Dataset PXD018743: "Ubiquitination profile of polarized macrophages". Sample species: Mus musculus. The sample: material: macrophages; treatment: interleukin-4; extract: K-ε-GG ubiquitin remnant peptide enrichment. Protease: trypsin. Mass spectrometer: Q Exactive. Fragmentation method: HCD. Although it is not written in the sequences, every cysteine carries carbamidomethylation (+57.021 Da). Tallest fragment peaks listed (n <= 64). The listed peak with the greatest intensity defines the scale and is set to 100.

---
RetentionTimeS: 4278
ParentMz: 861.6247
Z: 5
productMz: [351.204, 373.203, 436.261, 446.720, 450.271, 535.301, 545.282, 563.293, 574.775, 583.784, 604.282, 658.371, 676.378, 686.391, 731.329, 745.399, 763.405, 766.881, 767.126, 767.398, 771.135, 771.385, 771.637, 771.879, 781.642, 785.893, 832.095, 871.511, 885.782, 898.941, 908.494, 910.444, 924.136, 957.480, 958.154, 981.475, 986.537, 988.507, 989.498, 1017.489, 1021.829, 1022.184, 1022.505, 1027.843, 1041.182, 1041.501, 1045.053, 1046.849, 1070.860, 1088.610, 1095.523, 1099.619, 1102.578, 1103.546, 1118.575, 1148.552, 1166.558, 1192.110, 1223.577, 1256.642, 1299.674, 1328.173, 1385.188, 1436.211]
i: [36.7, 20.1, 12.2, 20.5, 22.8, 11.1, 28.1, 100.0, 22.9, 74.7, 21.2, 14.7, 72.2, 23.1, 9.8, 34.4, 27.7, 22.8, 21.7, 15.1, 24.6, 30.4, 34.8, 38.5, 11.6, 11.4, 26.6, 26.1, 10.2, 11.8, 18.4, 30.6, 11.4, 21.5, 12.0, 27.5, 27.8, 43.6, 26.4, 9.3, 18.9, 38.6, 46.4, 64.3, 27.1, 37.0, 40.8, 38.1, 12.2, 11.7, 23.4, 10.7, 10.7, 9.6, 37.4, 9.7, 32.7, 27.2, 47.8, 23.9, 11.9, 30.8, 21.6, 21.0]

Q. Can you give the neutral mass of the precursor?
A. Subtract 1.00728 from the m/z and multiply the result by 5: 4303.087 Da.

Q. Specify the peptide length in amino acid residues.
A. 40 amino acid residues.

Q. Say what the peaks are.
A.
351.204: y3
450.271: y4
686.391: y6
871.511: y8
436.261: y8++
986.537: y9
1099.619: y10
908.494: y16++
988.507: y17++
1045.053: y18++
1118.575: y19++
1192.110: y20++
1299.674: y22++
1328.173: y23++
885.782: y23+++
1385.188: y24++
957.480: y25+++
1027.843: y27+++
1046.849: y28+++
563.293: b6
676.378: b7
763.405: b8
910.444: b9
981.475: b10
1095.523: b11
1166.558: b12
583.784: b12++
1223.577: b13
545.282: b6-H2O
658.371: b7-H2O
745.399: b8-H2O
373.203: b8-H2O++
446.720: b9-H2O++
1148.552: b12-H2O
574.775: b12-H2O++
1256.642: b14-CH4SO
535.301: a6

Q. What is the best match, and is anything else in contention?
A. HTGPGILSM[Oxidation]ANAGPNTNGSQFFICTAKTEWLDGKHVVFGK [confident]

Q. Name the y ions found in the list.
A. y3, y4, y6, y8, y9, y10, y16, y17, y18, y19, y20, y22, y23, y24, y25, y27 and y28.